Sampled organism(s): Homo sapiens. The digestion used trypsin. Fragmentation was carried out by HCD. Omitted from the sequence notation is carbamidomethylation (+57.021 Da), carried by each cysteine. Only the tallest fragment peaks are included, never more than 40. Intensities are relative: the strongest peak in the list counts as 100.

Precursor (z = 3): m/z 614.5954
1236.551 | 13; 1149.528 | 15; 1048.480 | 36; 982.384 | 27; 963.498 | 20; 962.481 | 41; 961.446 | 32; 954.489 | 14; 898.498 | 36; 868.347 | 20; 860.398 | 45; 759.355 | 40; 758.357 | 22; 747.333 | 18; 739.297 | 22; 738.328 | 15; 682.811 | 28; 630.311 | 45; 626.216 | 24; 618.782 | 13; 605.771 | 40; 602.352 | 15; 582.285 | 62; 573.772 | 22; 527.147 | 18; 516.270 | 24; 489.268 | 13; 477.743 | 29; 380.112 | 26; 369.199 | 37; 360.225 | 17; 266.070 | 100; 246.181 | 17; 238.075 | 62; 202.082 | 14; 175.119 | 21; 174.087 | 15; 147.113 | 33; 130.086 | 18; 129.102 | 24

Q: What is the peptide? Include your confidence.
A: NSM(ox)EGASTSTTENFGHR
Probability correct: 99%
Other possibilities: none

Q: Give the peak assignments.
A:
174.087	a2
175.119	y1
202.082	b2
369.199	y3
516.270	y4
618.782	y11²⁺
630.311	y5
682.811	y13²⁺
738.328	y14-H2O²⁺
747.333	y14²⁺
759.355	y6
860.398	y7
961.446	y8
982.384	b10
1048.480	y9
1149.528	y10
1236.551	y11

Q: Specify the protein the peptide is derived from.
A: F-box only protein 11 (FBXO11, Q86XK2), residues 117 to 133.

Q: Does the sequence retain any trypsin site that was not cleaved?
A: Missed cleavages: none.

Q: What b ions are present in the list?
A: b2 and b10.

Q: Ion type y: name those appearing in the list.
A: y1, y3, y4, y5, y6, y7, y8, y9, y10, y11, y13 and y14.